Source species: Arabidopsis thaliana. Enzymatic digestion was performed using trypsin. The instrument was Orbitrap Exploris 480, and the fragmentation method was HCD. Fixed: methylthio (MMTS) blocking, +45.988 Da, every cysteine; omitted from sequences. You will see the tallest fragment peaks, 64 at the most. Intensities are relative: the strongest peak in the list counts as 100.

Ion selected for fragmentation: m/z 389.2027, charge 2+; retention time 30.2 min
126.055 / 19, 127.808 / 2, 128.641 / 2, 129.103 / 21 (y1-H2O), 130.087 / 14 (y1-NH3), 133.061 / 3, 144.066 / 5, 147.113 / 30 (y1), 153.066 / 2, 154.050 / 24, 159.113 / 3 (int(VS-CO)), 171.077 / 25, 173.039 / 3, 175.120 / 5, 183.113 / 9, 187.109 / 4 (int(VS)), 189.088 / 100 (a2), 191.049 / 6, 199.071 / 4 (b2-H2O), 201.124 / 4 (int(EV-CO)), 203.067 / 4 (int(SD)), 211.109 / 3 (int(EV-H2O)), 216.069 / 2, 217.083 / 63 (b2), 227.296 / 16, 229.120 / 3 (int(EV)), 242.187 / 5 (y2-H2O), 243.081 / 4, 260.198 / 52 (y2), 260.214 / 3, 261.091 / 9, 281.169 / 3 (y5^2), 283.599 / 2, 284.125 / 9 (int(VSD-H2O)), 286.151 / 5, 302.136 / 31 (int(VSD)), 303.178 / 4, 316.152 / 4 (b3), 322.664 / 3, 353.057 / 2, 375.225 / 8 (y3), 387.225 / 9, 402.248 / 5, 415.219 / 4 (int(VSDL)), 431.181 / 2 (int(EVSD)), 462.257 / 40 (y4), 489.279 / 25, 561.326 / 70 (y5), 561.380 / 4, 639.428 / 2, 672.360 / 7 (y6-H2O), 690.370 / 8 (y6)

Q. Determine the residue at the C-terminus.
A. The residue is lysine (K).

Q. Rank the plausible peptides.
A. SEVSDLK
Chance of being right: 99%
Runners-up: n/a

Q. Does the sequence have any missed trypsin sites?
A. Zero.

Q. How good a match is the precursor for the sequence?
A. Error in ppm: -1.0 (calculated m/z 389.2031).